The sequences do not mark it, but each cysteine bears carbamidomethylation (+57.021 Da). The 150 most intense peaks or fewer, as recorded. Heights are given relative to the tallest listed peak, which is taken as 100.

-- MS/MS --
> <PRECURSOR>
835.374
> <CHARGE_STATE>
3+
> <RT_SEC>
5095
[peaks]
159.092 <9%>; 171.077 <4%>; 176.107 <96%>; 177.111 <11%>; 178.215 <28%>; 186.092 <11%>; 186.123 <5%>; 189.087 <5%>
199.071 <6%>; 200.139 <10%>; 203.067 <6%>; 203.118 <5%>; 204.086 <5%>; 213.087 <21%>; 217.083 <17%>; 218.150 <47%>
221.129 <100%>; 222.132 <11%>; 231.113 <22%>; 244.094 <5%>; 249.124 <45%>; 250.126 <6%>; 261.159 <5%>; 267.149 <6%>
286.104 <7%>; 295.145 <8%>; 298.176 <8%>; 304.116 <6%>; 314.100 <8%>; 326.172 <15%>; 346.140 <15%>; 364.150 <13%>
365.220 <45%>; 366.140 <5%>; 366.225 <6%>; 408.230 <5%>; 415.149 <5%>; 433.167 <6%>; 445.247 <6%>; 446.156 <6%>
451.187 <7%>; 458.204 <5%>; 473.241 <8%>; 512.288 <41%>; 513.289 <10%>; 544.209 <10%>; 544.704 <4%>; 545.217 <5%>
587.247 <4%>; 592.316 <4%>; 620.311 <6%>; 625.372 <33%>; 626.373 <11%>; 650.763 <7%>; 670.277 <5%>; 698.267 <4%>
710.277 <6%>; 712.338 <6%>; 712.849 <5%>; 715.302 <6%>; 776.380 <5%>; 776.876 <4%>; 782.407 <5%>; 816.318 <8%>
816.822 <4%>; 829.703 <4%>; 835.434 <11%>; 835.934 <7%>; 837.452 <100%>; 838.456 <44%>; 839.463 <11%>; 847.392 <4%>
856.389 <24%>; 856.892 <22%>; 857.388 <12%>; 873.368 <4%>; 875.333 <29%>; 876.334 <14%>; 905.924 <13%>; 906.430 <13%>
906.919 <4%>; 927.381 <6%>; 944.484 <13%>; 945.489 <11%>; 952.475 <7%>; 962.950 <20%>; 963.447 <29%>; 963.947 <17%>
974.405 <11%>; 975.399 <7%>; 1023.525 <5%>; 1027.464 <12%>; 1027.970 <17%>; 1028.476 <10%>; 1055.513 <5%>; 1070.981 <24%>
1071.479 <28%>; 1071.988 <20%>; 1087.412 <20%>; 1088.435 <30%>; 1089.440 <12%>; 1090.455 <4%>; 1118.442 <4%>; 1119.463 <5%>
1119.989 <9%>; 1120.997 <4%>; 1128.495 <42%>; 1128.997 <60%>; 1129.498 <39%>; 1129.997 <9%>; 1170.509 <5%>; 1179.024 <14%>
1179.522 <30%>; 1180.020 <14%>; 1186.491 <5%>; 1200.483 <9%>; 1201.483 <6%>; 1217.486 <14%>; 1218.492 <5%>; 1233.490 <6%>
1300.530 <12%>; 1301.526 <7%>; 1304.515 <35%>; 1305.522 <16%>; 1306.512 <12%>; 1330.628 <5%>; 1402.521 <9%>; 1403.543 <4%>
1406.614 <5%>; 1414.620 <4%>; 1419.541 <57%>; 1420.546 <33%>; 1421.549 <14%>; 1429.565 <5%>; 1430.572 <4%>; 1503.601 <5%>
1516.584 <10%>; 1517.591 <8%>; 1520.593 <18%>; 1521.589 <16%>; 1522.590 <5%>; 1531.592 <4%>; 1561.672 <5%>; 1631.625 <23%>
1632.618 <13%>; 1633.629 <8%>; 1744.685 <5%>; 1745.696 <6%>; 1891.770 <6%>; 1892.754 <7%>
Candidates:
#1 FTDSENVCQERDADPDIFFAK (confidence 0.99)
Mods: only the fixed ones | Theoretical neutral mass: 2503.0962 Da | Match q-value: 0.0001
Marked peaks:
mz,ion
218.150,y2
365.220,y3
512.288,y4
625.372,y5
837.452,y7
952.475,y8
1023.525,y9
712.338,y12^2+
776.380,y13^2+
856.389,y14^2+
905.924,y15^2+
962.950,y16^2+
1027.464,y17^2+
1070.981,y18^2+
1128.495,y19^2+
1179.024,y20^2+
249.124,b2
364.150,b3
451.187,b4
1179.522,b20^2+
200.139,y2-H2O
847.392,y14-H2O^2+
1119.989,y19-NH3^2+
231.113,b2-H2O
346.140,b3-H2O
433.167,b4-H2O
1170.509,b20-H2O^2+
221.129,a2
829.703,precursor-NH3^3+
189.087,internal TD-CO
199.071,internal TD-H2O
203.067,internal DS
213.087,internal DP
217.083,internal TD
244.094,internal EN
261.159,internal IF
267.149,internal FF-CO
286.104,internal TDS-H2O
295.145,internal FF
304.116,internal TDS
326.172,internal PDI
408.230,internal IFF
446.156,internal DSEN
473.241,internal PDIF
620.311,internal PDIFF
222.132,a2 isotope
250.126,b2 isotope
366.225,y3 isotope
513.289,y4 isotope
626.373,y5 isotope
776.876,y13^2+ isotope
838.456,y7 isotope
839.463,y7 2nd isotope
856.892,y14^2+ isotope
857.388,y14^2+ 2nd isotope
906.430,y15^2+ isotope
963.447,y16^2+ isotope
963.947,y16^2+ 2nd isotope
1027.970,y17^2+ isotope
1028.476,y17^2+ 2nd isotope
1071.479,y18^2+ isotope
1071.988,y18^2+ 2nd isotope
1128.997,y19^2+ isotope
1129.498,y19^2+ 2nd isotope
1129.997,y19^2+ 3rd isotope
1180.020,b20^2+ isotope

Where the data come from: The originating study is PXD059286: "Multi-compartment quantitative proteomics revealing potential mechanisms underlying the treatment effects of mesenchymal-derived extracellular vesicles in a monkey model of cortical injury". The origin of the sample is Macaca mulatta. Sample conditions: material: depleted plasma; health: cortical injury of primary motor cortex; time: 14 days after injury (before second infusion). Proteolysis was carried out with trypsin. These are HCD spectra acquired on Orbitrap Fusion Lumos.